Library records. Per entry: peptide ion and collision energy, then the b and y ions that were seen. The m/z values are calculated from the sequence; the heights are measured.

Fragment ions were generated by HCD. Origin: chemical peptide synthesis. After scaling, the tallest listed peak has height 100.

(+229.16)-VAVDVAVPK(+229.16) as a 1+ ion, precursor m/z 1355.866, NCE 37
883.545: 19 <b7>, 784.477: 90 <b6>, 742.502: 4 <y5>, 713.440: 62 <b5>, 643.434: 4 <y4>, 614.371: 100 <b4>, 572.397: 8 <y3>, 499.344: 18 <b3>,
473.328: 96 <y2>, 400.276: 28 <b2>, 376.276: 12 <y1>, 329.239: 22 <b1>

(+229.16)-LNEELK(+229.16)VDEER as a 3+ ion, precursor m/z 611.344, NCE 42
1246.684: 2 <y8>, 1004.557: 2 <y6>, 829.456: 13 <b10^2+>, 828.466: 13 <b5>, 764.935: 7 <b9^2+>, 745.388: 9 <y10^2+>, 715.382: 29 <b4>, 700.414: 30 <b8^2+>,
647.299: 10 <y5>, 642.900: 5 <b7^2+>, 623.846: 4 <y8^2+>, 593.366: 25 <b6^2+>, 586.340: 23 <b3>, 559.324: 8 <y7^2+>, 548.231: 10 <y4>, 502.782: 3 <y6^2+>,
457.297: 18 <b2>, 433.204: 72 <y3>, 343.254: 28 <b1>, 304.162: 92 <y2>, 175.119: 100 <y1>

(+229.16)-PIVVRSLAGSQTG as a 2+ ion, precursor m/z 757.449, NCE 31
1337.810: 4 <b11>, 1209.752: 7 <b10>, 1187.674: 11 <y12>, 1122.720: 6 <b9>, 1074.590: 20 <y11>, 1065.698: 6 <b8>, 994.661: 7 <b7>, 975.522: 17 <y10>,
876.453: 11 <y9>, 794.545: 5 <b5>, 719.933: 75 <b12^2+>, 669.409: 100 <b11^2+>, 638.444: 11 <b4>, 605.379: 21 <b10^2+>, 561.863: 9 <b9^2+>, 539.375: 24 <b3>,
533.353: 18 <b8^2+>, 520.236: 6 <y6>, 497.834: 6 <b7^2+>, 449.199: 4 <y5>, 441.292: 7 <b6^2+>, 440.307: 26 <b2>, 305.146: 9 <y3>, 177.087: 15 <y2>

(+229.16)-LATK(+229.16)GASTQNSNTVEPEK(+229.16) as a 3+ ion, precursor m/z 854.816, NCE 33
1246.648: 4 <y9>, 1188.735: 1 <b8>, 1132.605: 3 <y8>, 1110.597: 4 <y17^2+>, 1094.087: 3 <b17^2+>, 1087.688: 3 <b7>, 1075.079: 3 <y16^2+>, 1045.573: 6 <y7>,
1024.555: 1 <y15^2+>, 1000.656: 3 <b6>, 981.039: 40 <b15^2+>, 931.530: 10 <y6>, 916.518: 26 <b14^2+>, 866.983: 40 <b13^2+>, 830.482: 19 <y5>, 816.459: 35 <b12^2+>,
759.438: 19 <b11^2+>, 731.414: 43 <y4>, 715.922: 26 <b10^2+>, 658.901: 18 <b9^2+>, 602.371: 100 <y3>, 594.871: 8 <b8^2+>, 544.347: 8 <b7^2+>, 515.339: 3 <b3>,
505.318: 4 <y2>, 500.831: 8 <b6^2+>, 465.313: 1 <b5^2+>, 436.802: 5 <b4^2+>, 414.291: 5 <b2>, 376.276: 21 <y1>, 343.254: 10 <b1>, 301.689: 4 <y3^2+>

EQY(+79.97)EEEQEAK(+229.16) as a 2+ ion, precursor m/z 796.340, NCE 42
1091.542: 9 <y7>, 962.499: 17 <y6>, 833.457: 21 <y5>, 704.414: 35 <y4>, 576.355: 52 <y3>, 447.313: 100 <y2>, 376.276: 80 <y1>, 258.108: 18 <b2>

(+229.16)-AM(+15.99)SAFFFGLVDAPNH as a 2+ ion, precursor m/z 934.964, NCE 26
1713.851: 5 <b14>, 1502.755: 30 <b12>, 1431.718: 29 <b11>, 1334.653: 1 <y12>, 1316.691: 14 <b10>, 1263.616: 2 <y11>, 1217.623: 10 <b9>, 1116.547: 2 <y10>,
1104.539: 7 <b8>, 1047.517: 8 <b7>, 969.479: 4 <y9>, 900.449: 11 <b6>, 822.410: 6 <y8>, 765.389: 2 <y7>, 753.380: 8 <b5>, 652.305: 7 <y6>,
606.312: 5 <b4>, 553.237: 20 <y5>, 535.275: 1 <b3>, 448.243: 2 <b2>, 438.210: 58 <y4>, 367.172: 100 <y3>, 301.207: 4 <b1>, 270.120: 7 <y2>,
156.077: 36 <y1>

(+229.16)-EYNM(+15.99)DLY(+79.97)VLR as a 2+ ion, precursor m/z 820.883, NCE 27
1466.648: 11 <b9>, 1353.564: 5 <b8>, 1282.554: 5 <y9>, 1254.495: 5 <b7>, 1119.490: 6 <y8>, 1011.465: 7 <b6>, 898.381: 39 <b5>, 858.412: 8 <y6>,
783.354: 5 <b4>, 743.385: 100 <y5>, 636.319: 19 <b3>, 630.301: 9 <y4>, 522.276: 28 <b2>, 387.271: 11 <y3>, 359.213: 54 <b1>, 288.203: 14 <y2>,
175.119: 87 <y1>

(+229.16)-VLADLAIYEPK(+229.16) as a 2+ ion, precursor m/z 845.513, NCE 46
925.592: 5 <b7>, 878.518: 1 <y5>, 812.508: 31 <b6>, 765.434: 4 <y4>, 741.471: 32 <b5>, 628.387: 100 <b4>, 602.371: 3 <y3>, 513.360: 15 <b3>,
473.328: 64 <y2>, 442.323: 32 <b2>, 376.276: 19 <y1>, 329.239: 62 <b1>